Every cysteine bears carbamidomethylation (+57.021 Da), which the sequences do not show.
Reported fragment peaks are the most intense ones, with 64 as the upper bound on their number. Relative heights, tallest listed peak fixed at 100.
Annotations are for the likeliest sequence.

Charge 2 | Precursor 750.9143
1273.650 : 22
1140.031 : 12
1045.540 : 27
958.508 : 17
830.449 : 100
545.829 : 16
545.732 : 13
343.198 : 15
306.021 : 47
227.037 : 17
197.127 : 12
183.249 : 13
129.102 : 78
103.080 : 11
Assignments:
343.198 b3+
830.449 y7+
958.508 y8+
1045.540 y9+
1273.650 y11+
Call: KVDLSQPLIATCR, probability 90%
PTMs: only the fixed ones; Formula: C64H113N19O20S; Calculated mass: 1499.8130 Da; Precursor mass error: +0.7 ppm; Explained intensity: 45%; Bond coverage: 5 of 12; Protein's organism: Homo sapiens

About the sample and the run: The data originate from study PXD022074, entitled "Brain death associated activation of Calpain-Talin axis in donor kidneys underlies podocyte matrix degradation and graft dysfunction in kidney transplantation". The sample is from Homo sapiens. The sample: run type: fraction series; material: kidney cortex biopsy, pooled; fraction: gel slice 21. Protease: trypsin. Spectra from Q Exactive HF.